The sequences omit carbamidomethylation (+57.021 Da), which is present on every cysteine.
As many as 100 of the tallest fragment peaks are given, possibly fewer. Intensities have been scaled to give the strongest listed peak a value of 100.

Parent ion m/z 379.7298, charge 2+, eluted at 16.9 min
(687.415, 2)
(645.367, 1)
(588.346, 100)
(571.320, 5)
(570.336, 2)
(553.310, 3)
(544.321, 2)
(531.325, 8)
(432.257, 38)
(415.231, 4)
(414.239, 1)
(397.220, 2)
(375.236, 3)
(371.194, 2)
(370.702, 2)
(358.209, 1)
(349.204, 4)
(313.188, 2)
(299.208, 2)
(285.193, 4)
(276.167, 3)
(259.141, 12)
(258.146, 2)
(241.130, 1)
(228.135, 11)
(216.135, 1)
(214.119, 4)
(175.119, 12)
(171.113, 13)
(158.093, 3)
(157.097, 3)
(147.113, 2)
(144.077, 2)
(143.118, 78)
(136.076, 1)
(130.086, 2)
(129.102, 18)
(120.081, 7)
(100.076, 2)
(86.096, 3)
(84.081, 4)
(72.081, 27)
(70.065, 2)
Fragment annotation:
175.119,y1 +R
276.167,y2 +T
375.236,y3 +V
432.257,y4 +G
531.325,y5 +V
588.346,y6 +G
687.415,y7 +V
171.113,b2 +AV
228.135,b3 +G
158.093,y1-NH3
259.141,y2-NH3
358.209,y3-NH3
415.231,y4-NH3
570.336,y6-H2O
571.320,y6-NH3
143.118,a2
129.102,internal-VG-CO
157.097,internal-VG
214.119,internal-GVG
258.146,internal-GVT
313.188,internal-VGVG
72.081,V immonium
Sequence: AVGVGVTR
Conf.: 99%
Modified residues: none
Calculated monoisotopic mass: 757.4446 Da
Intensity explained: 88%
Bond coverage: 7 of 7
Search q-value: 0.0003

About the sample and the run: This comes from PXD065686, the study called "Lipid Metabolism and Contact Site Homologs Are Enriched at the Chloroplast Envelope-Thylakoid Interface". The sample comes from Lathyrus oleraceus. Pea chloroplasts were lysed, and membranes were separated on discontinuous then continuous sucrose gradients. Fractions were TCA-precipitated, gel-loaded and digested in-gel with trypsin. Peptides were run by nano-LC-MS/MS on a CSH C18 column with an Orbitrap Eclipse and searched with Mascot. Experimental condition: material: chloroplast membrane fraction; extract: sucrose gradient membrane fraction, in-gel tryptic digest. Protease: trypsin. Spectra were acquired on Orbitrap Eclipse.